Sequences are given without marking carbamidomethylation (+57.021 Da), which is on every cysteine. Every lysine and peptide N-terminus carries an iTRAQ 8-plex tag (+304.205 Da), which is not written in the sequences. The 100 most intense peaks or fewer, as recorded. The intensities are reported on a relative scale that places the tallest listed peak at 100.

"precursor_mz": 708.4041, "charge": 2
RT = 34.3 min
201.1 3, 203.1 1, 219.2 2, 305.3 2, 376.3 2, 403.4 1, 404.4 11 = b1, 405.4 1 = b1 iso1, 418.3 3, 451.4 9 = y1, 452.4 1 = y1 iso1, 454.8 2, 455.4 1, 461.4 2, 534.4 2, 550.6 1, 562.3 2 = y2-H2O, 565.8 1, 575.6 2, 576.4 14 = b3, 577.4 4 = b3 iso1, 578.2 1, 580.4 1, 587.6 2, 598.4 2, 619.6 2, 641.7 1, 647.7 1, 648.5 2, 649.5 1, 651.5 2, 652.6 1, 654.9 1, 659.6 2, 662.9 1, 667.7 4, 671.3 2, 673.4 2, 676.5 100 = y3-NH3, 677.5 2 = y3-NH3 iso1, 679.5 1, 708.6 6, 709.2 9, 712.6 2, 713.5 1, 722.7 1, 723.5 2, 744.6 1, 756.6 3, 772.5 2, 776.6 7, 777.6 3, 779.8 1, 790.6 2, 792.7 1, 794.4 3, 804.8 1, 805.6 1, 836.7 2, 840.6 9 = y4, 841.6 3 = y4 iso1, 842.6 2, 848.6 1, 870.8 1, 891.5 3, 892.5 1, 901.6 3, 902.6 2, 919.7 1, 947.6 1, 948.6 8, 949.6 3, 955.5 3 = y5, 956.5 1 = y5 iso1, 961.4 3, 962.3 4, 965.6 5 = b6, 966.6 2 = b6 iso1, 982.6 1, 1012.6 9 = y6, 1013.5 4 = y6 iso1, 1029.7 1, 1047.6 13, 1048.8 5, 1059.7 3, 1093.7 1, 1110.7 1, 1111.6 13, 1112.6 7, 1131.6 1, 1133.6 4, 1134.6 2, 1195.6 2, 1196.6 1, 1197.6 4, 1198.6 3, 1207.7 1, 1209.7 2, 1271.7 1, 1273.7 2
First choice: VGDM[+15.9949]LEK
Probability: 99%
Modified residues: oxidation on M4; Molecular formula: C47[13C]14H106N14[15N]2O19S; Monoisotopic mass: 1414.7951 Da; Backbone bonds with an ion: 4 of 6; Neutral mass: 1414.794 Da; Order not shown by the fragments: M4-E6

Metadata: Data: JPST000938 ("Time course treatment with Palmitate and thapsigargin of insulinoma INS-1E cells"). Organism of origin: Rattus rattus. Experimental condition: material: INS-1E insulinoma cells; strain: INS-1E. Cleavage enzyme: trypsin. The spectra come from LTQ Orbitrap Velos, and fragmentation was by CID. Low-resolution MS/MS; allow 0.5 m/z on fragment masses.